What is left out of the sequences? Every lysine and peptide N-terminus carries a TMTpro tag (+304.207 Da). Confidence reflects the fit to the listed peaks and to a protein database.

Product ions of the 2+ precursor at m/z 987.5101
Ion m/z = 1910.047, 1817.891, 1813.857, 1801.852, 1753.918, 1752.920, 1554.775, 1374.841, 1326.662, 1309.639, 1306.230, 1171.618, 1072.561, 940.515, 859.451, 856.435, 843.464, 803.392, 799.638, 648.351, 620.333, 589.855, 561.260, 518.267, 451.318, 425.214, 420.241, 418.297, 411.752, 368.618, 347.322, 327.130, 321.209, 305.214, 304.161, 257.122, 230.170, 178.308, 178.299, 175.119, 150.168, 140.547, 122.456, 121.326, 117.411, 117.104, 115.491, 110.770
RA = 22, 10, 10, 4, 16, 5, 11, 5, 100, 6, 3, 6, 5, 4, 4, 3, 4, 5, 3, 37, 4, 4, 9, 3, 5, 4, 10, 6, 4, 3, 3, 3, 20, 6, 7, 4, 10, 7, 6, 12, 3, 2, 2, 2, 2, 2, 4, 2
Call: DLDPNNVVIEQEER, probability 0.99
Elemental formula: C77[13C]7H137N21[15N]2O31
Calculated monoisotopic mass: 1973.0026 Da
Error: +1.5 ppm
Explained intensity: 55%
Bond coverage: 8 of 13
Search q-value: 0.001
Assigned peaks:
* 175.119 = y1
* 304.161 = y2
* 305.214 = tag ion
* 327.130 = internal DPN
* 420.241 = b1
* 425.214 = internal PNNV
* 561.260 = y4
* 648.351 = b3
* 803.392 = y6
* 859.451 = b5
* 1072.561 = b7
* 1171.618 = b8
* 1309.639 = y11-17
* 1326.662 = y11
* 1554.775 = y13

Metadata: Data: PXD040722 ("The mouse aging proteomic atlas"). Sample species: Mus musculus. Sample details: strain: C57BL/6J; genotype: wild type; mixed in run: ages 6, 15, 24 and 30 months. The protein sample was treated with trypsin for digestion. Instrument = Orbitrap Fusion Lumos.